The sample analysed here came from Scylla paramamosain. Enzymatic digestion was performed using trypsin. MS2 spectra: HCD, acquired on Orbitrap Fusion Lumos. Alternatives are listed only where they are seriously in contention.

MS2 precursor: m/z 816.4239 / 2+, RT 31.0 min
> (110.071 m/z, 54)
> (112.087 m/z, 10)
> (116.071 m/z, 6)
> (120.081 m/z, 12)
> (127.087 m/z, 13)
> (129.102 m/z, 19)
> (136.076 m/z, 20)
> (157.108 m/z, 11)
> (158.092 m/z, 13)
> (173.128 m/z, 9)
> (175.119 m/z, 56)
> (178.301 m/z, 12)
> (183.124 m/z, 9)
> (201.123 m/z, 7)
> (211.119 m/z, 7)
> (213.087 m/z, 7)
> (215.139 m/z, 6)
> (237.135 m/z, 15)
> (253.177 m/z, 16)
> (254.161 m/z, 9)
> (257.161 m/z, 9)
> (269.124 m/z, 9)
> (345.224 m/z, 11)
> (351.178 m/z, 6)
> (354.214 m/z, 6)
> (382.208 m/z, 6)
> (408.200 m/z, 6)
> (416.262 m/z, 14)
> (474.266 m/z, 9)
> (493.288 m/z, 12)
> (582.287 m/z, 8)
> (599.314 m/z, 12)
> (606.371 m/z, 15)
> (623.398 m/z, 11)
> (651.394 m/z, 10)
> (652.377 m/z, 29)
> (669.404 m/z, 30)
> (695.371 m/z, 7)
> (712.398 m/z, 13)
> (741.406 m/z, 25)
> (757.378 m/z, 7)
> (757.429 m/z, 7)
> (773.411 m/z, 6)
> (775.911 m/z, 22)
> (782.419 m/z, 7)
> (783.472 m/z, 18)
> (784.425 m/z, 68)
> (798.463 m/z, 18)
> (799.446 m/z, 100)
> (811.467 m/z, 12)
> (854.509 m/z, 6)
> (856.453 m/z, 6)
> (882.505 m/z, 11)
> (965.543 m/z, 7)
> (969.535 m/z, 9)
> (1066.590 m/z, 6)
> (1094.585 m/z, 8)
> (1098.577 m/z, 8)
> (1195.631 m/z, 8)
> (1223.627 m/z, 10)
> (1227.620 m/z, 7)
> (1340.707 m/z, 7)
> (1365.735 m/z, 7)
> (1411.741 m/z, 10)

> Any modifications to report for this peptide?
Yes, it is modified: oxidation on M9.

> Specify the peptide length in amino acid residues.
It has 14 residues.

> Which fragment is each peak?
y1 +R (175.119); y3 +AV (345.224); y4 +E (474.266); b5 (599.314); b6 +L (712.398); b7 +V (811.467); b8 +A (882.505); y1-H2O (157.108); y1-NH3 (158.092); y2-NH3 (257.161); y7-CH4SO (757.378); y8-CH4SO (856.453); y9-CH4SO (969.535); y10-CH4SO (1098.577); y11-CH4SO (1227.620); y12-CH4SO (1340.707); y13-CH4SO (1411.741); b2-NH3 (211.119); b5-NH3 (582.287); b6-NH3 (695.371); b9-CH4SO (965.543); b10-CH4SO (1094.585); b11-CH4SO (1223.627); a7 (783.472); a8 (854.509); parent-CH4SO++ (784.425); immonium R-NH3 (112.087)

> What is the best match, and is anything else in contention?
{"RALEELVAM(ox)EEAVR": "99%"}

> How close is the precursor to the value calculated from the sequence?
Referenced to the computed m/z of 816.4247, the error is -1.0 ppm.

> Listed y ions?
y1, y3 and y4.

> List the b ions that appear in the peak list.
b5, b6, b7 and b8.

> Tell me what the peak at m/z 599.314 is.
Peak m/z 599.314 -> b5: the first 5 residues (RALEE), charge 1+.